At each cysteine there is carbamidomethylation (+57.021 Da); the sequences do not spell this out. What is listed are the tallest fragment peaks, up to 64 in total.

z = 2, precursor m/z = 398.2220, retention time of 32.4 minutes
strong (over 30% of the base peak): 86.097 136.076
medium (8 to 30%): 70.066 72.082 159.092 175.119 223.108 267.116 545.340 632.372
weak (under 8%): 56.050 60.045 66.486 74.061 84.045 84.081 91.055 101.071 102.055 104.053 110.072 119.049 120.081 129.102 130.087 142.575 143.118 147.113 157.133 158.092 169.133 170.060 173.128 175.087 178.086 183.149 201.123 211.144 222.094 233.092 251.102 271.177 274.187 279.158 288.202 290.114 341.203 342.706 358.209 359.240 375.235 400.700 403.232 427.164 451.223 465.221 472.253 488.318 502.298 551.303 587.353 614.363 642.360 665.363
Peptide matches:
  YSGISLR - 99%
PTMs: none
Elemental formula: C35H58N10O11
Precursor mass error: +1.0 ppm
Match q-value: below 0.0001
From protein: Lipoprotein (MXAN_3957, Q1D5D6)
Protein positions: 116-122
Precursor neutral mass: 794.429 Da
Stretches of unproven order: none
Annotated peaks:
y(1)	175.12
y(2)	288.20
y(3)	375.24
y(4)	488.32
y(5)	545.34
y(6)	632.37
b(2)	251.10
y(1)-NH3	158.09
y(2)-NH3	271.18
y(3)-NH3	358.21
y(6)-H2O	614.36
b(2)-H2O	233.09
b(3)-H2O	290.11
a(2)	223.11
int IS-CO	173.13
int IS	201.12
immonium S	60.05
immonium L/I	86.10
immonium Y	136.08

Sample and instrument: Sample species: Myxococcus xanthus DK 1622. Digest: trypsin. The mass spectrometer used for acquisition was Q Exactive.